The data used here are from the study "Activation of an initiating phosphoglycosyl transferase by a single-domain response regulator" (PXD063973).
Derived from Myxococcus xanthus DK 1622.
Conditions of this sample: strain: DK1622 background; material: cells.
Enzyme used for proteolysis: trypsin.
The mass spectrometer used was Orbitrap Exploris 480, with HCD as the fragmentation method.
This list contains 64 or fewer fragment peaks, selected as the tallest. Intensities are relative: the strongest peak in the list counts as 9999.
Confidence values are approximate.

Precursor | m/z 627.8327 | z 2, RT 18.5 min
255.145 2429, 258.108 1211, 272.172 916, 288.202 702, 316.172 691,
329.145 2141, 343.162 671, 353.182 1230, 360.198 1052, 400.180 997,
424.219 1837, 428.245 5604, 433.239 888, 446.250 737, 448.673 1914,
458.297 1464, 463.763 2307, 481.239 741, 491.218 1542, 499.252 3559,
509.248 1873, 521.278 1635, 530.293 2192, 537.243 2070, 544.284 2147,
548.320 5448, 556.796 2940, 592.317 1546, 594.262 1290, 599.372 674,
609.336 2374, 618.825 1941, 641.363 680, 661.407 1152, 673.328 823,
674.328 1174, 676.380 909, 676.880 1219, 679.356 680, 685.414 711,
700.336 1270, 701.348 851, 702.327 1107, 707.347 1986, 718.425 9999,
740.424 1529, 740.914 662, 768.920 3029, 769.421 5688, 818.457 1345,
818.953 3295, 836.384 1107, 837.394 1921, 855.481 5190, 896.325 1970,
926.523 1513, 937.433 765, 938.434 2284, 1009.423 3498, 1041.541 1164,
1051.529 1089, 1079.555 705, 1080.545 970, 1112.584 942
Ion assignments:
548.320	y4
661.407	y5 +L
718.425	y6 +G
855.481	y7 +H
428.245	y7²⁺
926.523	y8 +A
463.763	y8²⁺
1041.541	y9 +D
521.278	y9²⁺
1112.584	y10 +A
556.796	y10²⁺
592.317	y11²⁺ +A
329.145	b4
400.180	b5 +A
537.243	b6 +H
594.262	b7 +G
707.347	b8 +L
1080.545	b11 +PLY
509.248	a6
679.356	a8
618.825	precursor-H2O²⁺
258.108	internal-AAD
Peptide: AAADAHGLPLYR (confidence 99%)
Calculated mass: 1253.6517 Da
Error: -0.7 ppm
Matched intensity: 46%
Backbone bonds with an ion: 9 of 11
Protein: Enolase (eno, Q1D401)
Position in protein: 121-132
Taxon: Myxococcus xanthus